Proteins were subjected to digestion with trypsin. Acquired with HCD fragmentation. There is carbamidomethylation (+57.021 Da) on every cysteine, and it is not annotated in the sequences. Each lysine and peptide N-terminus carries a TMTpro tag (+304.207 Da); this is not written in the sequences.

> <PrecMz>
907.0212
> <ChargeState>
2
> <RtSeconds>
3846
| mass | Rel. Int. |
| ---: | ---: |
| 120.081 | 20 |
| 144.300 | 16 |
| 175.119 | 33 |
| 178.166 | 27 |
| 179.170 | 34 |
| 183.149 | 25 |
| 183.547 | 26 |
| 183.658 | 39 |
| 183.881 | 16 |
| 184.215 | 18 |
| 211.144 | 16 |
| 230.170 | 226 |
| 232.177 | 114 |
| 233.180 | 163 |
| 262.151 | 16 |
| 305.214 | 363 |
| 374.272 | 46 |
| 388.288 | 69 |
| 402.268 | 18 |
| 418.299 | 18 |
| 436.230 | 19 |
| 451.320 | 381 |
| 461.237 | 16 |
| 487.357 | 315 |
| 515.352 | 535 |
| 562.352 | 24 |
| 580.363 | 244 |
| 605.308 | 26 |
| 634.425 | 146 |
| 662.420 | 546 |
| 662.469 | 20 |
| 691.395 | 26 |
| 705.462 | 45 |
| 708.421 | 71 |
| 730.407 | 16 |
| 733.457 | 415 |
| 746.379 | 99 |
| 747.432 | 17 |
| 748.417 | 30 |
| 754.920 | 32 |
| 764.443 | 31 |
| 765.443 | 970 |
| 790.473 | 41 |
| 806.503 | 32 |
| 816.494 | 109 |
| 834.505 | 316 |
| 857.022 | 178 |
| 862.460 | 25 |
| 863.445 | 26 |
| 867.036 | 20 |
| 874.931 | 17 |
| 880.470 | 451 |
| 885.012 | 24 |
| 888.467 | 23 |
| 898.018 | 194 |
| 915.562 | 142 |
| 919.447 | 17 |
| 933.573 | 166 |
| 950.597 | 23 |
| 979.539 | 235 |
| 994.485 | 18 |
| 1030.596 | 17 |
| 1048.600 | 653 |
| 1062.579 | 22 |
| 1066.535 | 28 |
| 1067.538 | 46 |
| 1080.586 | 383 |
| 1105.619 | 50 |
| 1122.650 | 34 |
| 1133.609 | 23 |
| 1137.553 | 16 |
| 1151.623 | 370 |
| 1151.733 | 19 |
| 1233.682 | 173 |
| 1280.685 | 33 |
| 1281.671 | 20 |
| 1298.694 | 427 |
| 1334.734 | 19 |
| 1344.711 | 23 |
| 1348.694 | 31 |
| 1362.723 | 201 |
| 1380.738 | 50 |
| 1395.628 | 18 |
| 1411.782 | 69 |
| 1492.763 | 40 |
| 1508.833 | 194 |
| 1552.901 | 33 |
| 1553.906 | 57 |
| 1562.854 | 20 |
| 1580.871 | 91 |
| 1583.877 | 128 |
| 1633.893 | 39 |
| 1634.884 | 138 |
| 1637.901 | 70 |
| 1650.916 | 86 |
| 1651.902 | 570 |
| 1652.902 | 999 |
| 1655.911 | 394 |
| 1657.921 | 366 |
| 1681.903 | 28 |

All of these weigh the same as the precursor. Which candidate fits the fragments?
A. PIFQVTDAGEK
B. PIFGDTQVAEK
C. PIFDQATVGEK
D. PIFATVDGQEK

The answer is D. How many b and y ions match? 13 for A, 10 for B, 10 for C and 20 for D.

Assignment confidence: almost certain
Fragment assignments:
451.320  y1
580.363  y2
708.421  y3
765.443  y4
880.470  y5
979.539  y6
1080.586  y7
1151.623  y8
1298.694  y9
1411.782  y10
402.268  b1
515.352  b2
662.420  b3
733.457  b4
834.505  b5
933.573  b6
1048.600  b7
1105.619  b8
1233.682  b9
1362.723  b10
562.352  y2-H2O
691.395  y3-NH3
747.432  y4-H2O
748.417  y4-NH3
862.460  y5-H2O
863.445  y5-NH3
1062.579  y7-H2O
1133.609  y8-H2O
1280.685  y9-H2O
1281.671  y9-NH3
816.494  b5-H2O
915.562  b6-H2O
1030.596  b7-H2O
1344.711  b10-H2O
374.272  a1
487.357  a2
634.425  a3
705.462  a4
1334.734  a10
898.018  prec-H2O++
120.081  F immonium
305.214  whole tag